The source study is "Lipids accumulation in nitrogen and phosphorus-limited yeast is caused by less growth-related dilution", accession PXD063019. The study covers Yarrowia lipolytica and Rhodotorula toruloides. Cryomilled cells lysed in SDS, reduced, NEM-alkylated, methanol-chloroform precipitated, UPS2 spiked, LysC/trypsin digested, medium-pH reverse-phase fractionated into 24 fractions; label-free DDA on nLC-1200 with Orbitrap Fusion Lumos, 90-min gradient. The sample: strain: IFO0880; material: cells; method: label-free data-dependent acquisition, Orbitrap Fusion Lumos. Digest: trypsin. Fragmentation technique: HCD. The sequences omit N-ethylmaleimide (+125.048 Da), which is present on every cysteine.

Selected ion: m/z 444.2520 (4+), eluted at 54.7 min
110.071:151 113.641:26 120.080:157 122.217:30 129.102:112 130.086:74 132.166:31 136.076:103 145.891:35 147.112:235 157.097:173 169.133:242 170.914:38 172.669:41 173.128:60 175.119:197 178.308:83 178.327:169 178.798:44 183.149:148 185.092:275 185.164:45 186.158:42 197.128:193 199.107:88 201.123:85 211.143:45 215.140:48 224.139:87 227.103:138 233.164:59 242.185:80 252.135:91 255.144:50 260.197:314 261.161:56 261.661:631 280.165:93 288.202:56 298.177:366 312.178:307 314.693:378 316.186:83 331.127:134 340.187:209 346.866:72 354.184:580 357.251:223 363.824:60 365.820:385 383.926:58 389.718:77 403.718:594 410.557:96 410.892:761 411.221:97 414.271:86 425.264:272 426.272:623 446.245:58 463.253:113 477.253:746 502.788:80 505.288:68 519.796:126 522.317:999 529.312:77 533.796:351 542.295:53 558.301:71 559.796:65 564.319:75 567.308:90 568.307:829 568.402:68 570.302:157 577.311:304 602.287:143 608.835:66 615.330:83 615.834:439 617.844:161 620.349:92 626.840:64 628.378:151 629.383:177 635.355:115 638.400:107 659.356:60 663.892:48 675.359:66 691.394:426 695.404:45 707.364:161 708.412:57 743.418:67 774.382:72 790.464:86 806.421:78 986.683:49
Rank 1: QRDGIHVFISVPIHR
Confidence: confident, 99%
PTMs: none; Monoisotopic mass: 1772.9798 Da; Mass error: -0.5 ppm; Share of listed intensity explained: 47%; Bond coverage: 10 of 14; Residues whose order the peaks leave open: Q1-I5
Ion assignments: 110.071 is immonium H, 120.080 is immonium F, 169.133 is internal VP-CO, 173.128 is internal IS-CO, 175.119 is y1, 183.149 is internal PI-CO, 197.128 is internal VP, 201.123 is internal IS, 211.143 is internal PI, 233.164 is internal FI-CO, 261.161 is internal FI, 261.661 is y4++, 312.178 is y2, 354.184 is b6++, 403.718 is b7++, 425.264 is y3, 477.253 is b8++, 505.288 is y4-NH3, 522.317 is y4, 533.796 is b9++, 568.307 is b10-H2O++, 570.302 is b5, 577.311 is b10++, 617.844 is b11-H2O++, 626.840 is b11++, 691.394 is y6-NH3, 707.364 is b6, 708.412 is y6, 806.421 is b7